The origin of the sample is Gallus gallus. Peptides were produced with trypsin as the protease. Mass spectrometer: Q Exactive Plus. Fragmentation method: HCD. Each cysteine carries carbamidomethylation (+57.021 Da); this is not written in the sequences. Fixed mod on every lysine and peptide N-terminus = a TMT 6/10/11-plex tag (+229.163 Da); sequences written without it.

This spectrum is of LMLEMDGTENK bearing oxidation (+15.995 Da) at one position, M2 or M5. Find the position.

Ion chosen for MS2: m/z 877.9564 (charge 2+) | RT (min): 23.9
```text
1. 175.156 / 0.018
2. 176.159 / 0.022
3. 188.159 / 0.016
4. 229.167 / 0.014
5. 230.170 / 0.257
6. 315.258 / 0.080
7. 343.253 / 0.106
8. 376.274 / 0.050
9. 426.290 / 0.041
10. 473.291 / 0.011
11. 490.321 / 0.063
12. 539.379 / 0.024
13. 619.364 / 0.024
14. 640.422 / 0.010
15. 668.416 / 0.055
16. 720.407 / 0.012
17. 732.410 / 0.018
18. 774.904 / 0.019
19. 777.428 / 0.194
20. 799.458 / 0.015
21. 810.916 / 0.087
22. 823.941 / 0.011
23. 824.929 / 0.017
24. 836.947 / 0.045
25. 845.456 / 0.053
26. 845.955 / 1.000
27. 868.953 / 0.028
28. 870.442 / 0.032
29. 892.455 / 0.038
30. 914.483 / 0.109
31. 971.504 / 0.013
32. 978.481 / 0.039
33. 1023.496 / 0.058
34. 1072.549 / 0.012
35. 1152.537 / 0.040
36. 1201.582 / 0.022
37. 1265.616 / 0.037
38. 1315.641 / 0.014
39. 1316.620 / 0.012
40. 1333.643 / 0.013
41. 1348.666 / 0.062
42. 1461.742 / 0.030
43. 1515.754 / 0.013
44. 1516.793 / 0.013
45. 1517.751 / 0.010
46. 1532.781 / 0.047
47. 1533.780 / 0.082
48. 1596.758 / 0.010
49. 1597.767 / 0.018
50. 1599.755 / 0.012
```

It is on M2, making the peptide LM(+15.99)LEMDGTENK. What is seen for b4 at 732.410, y7 at 1023.496 and y8 at 1152.537 fits M2 and does not fit M5.

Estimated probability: 0.99
Fragment matches: cleaved tag = 230.170 | a1 = 315.258 | b1 = 343.253 | y1 = 376.274 | b2-CH4SO = 426.290 | y2-NH3 = 473.291 | y2 = 490.321 | y3 = 619.364 | b4-CH4SO = 668.416 | y4 = 720.407 | b4 = 732.410 | y5 = 777.428 | b5-CH4SO = 799.458 | prec-CH4SO^2 = 845.955 | prec-H2O^2 = 868.953 | y6 = 892.455 | b6-CH4SO = 914.483 | b7-CH4SO = 971.504 | b6 = 978.481 | y7 = 1023.496 | b8-CH4SO = 1072.549 | y8 = 1152.537 | b10-CH4SO = 1315.641 | y10-CH4SO = 1348.666